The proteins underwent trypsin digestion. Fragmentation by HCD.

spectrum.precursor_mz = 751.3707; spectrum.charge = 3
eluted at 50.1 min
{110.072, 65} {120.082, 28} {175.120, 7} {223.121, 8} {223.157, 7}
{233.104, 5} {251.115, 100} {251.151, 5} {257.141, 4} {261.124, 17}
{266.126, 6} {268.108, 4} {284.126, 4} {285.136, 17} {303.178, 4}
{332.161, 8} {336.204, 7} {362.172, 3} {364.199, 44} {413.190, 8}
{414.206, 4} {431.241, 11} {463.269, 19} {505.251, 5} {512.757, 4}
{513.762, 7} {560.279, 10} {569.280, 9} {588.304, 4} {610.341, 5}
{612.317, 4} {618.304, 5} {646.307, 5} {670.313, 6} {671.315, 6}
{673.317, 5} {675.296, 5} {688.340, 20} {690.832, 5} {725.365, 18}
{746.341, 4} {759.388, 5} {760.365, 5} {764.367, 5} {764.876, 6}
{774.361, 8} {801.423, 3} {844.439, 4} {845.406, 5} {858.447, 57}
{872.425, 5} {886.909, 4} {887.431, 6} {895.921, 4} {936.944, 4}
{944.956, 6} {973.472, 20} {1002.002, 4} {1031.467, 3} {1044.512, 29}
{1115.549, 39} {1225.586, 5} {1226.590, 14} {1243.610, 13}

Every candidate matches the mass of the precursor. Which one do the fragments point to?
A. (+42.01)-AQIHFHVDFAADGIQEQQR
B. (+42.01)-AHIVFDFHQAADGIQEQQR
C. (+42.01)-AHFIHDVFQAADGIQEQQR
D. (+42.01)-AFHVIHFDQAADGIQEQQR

Answer: B
Matches (b and y ions) = 11 for A, 22 for B, 14 for C and 15 for D.

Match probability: 0.99
Marked peaks: immonium H (110.072) | immonium F (120.082) | y1 (175.120) | a2 (223.121) | internal HI-CO (223.157) | b2-H2O (233.104) | b2 (251.115) | internal HI (251.151) | internal FH-CO (257.141) | internal HQ (266.126) | internal FH (285.136) | y2 (303.178) | a3 (336.204) | internal VFD (362.172) | b3 (364.199) | y3-NH3 (414.206) | y3 (431.241) | b4 (463.269) | b8^2 (505.251) | y4 (560.279) | b9^2 (569.280) | b5 (610.341) | y5-NH3 (671.315) | y5 (688.340) | y12^2 (690.832) | b6 (725.365) | y13^2 (764.367) | y6 (801.423) | a7 (844.439) | y7 (858.447) | b7 (872.425) | y15-NH3^2 (886.909) | y16^2 (944.956) | y8 (973.472) | y9 (1044.512) | y10 (1115.549) | y11-H2O (1225.586) | y11-NH3 (1226.590) | y11 (1243.610)